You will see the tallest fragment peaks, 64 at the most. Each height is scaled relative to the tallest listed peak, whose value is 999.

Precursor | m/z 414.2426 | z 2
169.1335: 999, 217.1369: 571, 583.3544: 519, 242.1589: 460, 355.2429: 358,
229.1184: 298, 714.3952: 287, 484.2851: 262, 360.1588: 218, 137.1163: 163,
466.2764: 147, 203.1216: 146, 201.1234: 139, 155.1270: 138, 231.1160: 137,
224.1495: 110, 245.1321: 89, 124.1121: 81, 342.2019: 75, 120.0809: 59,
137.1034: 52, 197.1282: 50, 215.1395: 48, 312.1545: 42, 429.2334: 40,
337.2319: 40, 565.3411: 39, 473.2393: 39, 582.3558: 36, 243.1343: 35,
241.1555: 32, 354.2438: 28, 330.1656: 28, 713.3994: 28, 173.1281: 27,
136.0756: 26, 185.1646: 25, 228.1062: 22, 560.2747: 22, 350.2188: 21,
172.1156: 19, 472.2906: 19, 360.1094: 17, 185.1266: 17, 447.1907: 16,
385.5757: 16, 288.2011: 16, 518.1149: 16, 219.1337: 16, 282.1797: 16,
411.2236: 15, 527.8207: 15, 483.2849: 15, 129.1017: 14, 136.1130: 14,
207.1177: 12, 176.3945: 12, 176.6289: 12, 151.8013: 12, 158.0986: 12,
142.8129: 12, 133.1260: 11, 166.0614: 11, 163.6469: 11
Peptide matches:
1. LMDLLSK(+8.01) 50%
2. IMDLLSK(+8.01) 50%
I/L variants: identical fragment masses.
Labelled peaks (first sequence):
m/z 217.1369: a2
m/z 583.3544: y5
m/z 242.1589: y2
m/z 355.2429: y3
m/z 229.1184: internal DL
m/z 714.3952: y6
m/z 360.1588: b3
m/z 137.1163: y1-H2O
m/z 201.1234: internal LS
m/z 155.1270: y1
m/z 224.1495: y2-H2O
m/z 245.1321: b2
m/z 342.2019: internal DLL
m/z 429.2334: internal DLLS
m/z 337.2319: y3-H2O
m/z 565.3411: y5-H2O
m/z 473.2393: b4
m/z 173.1281: internal LS-CO

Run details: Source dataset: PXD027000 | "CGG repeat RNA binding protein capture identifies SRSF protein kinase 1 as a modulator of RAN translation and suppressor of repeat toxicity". This sample is of Homo sapiens origin. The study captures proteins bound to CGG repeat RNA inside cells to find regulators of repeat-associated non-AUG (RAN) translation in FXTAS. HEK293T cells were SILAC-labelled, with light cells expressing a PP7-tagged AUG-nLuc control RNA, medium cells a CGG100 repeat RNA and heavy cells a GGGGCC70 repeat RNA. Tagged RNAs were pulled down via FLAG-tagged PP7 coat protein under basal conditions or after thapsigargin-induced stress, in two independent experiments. Recorded for this sample: strain: HEK293T; material: cells; extract: FLAG pull-down of PP7-tagged RNA. Digestion protease: trypsin. Fragmentation: HCD; instrument: Orbitrap Fusion.